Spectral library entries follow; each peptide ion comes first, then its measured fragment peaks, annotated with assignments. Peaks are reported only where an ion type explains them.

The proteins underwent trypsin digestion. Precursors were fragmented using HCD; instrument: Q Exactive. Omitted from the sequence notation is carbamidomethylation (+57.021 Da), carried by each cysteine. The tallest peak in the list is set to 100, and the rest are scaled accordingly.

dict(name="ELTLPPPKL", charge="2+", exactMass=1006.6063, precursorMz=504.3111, mzs=[86.097, 551.356, 70.066, 215.139, 454.302, 326.171, 84.081, 74.061, 357.249, 102.055, 243.134, 276.182, 84.045, 225.124], intensities=[100, 42, 30, 30, 30, 18, 15, 15, 11, 11, 11, 8, 8, 7], ann=["immonium L/I", "y5", "immonium P", "a2", "y4", "b3-H2O", "immonium K-NH3", "immonium T", "y3", "a1", "b2", "y5++", "immonium E-H2O", "b2-H2O"])
Certainty: 0.95

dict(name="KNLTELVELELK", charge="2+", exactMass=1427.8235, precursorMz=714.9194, mzs=[129.102, 147.113, 260.197, 130.086, 102.055, 226.119, 1073.608, 502.321, 843.524, 1300.735], intensities=[100, 39, 23, 22, 16, 12, 11, 10, 8, 8], ann=["y1-H2O", "y1", "y2", "y1-NH3", "immonium E", "b2-NH3", "y9", "y4", "y7", "y11"])
Certainty: 0.99